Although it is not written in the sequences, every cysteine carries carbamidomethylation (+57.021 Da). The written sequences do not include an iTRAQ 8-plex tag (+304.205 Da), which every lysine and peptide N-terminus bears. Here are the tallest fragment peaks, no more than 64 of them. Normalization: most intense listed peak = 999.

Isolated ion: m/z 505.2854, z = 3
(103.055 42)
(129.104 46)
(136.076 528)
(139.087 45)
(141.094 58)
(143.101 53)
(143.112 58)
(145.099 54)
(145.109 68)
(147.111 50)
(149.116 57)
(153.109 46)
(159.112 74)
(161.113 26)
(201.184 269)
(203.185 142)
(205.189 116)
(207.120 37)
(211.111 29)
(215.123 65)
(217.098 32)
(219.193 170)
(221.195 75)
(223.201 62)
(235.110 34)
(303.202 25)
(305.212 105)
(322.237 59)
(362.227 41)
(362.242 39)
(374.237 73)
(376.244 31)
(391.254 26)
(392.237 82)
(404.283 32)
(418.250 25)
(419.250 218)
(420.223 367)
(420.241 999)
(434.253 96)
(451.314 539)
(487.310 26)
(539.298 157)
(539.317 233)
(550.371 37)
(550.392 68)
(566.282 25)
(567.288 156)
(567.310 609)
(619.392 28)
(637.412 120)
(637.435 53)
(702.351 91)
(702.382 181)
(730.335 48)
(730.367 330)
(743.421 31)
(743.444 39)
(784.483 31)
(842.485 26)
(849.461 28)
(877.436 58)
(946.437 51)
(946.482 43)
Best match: DFYFSVK
Confidence: 99%
Mods: only the fixed ones
Formula: C59[13C]14H108N14[15N]2O18
Calculated monoisotopic mass: 1512.8438 Da
Error: -6.2 ppm
Backbone bonds with an ion: 6 of 6
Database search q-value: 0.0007
Protein match: H/ACA ribonucleoprotein complex subunit (GAR1, A0ABI7ZDB5)
Residues: 159-165
Species: Felis catus
Interpreted peaks: 136.076 (immonium Y), 305.212 (intact tag), 392.237 (a1), 420.241 (b1), 451.314 (y1), 539.298 (y6-NH3++), 539.317 (a2), 550.392 (y2), 567.310 (b2), 637.412 (y3), 702.382 (a3), 730.367 (b3), 784.483 (y4), 877.436 (b4)

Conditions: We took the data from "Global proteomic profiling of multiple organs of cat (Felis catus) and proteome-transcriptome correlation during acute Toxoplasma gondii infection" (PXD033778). Sample from Felis catus. Sample details: time: 7 days post-infection. The enzyme used for digestion was trypsin. Acquisition was done on TripleTOF 5600.